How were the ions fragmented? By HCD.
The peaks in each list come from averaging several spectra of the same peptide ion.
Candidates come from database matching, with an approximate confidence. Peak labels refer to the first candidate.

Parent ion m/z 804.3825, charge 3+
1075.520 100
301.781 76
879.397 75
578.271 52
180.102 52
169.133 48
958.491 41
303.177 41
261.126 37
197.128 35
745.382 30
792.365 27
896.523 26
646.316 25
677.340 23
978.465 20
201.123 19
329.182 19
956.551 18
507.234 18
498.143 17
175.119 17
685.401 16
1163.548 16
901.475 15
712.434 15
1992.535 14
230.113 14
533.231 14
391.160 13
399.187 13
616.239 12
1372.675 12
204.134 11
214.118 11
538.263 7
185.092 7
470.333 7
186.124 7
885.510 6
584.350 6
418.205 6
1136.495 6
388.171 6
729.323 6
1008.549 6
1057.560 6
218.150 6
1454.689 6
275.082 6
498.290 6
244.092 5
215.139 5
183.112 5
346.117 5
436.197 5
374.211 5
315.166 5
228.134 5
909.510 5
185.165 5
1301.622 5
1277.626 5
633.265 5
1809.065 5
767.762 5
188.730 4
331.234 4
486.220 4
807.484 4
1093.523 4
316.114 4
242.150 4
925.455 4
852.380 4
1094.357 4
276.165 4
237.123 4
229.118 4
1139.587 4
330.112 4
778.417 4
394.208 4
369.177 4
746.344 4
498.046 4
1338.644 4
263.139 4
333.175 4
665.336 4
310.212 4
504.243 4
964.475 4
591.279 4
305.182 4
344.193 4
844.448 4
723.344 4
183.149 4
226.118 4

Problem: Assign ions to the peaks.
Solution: y1 175.119; y2 276.165; y3 436.197; y4 507.234; y5 578.271; y6 677.340; y7 792.365; y8 879.397; y9 978.465; y10 1075.520; y10++ 538.263; y18++ 925.455; b6 633.265; b7 746.344; y7-NH3++ 388.171; b6-NH3 616.239; b7-NH3 729.323; internal VAA 242.150; internal C[Carbamidomethyl]NA 346.117; internal PVSD 399.187

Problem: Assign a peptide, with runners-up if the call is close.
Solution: SSLC[Carbamidomethyl]NALFAGEVSPVSDVAAC[Carbamidomethyl]TR
P(correct): 0.98

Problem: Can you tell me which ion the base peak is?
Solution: Peak at m/z 1075.520, assigned y10: the last 10 residues (PVSDVAACTR), charge 1+.